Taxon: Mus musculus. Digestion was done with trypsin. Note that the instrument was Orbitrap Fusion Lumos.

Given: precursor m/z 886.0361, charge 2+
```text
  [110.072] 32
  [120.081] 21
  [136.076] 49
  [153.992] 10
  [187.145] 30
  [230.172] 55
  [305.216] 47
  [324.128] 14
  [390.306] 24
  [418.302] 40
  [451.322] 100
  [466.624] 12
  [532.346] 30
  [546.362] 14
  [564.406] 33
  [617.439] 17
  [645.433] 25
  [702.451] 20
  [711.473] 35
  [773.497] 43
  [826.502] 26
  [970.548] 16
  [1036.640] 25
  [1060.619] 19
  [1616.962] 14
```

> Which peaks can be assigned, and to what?
mz,ion
451.32,y1+
564.41,y2+
711.47,y3+
826.50,y4+
970.55,y6+
418.30,b1+
532.35,b2+
645.43,b3+
702.45,b4+
390.31,a1+
617.44,a3+
120.08,Imm-F
305.22,intact tag

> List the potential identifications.
(tmtpro)-LNLGVSGDFIK(tmtpro)
Match confidence: 99%

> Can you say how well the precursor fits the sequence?
m/z (calc) = 886.0341; error = +2.2 ppm.

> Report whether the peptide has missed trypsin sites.
None.

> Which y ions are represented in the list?
y1, y2, y3, y4 and y6.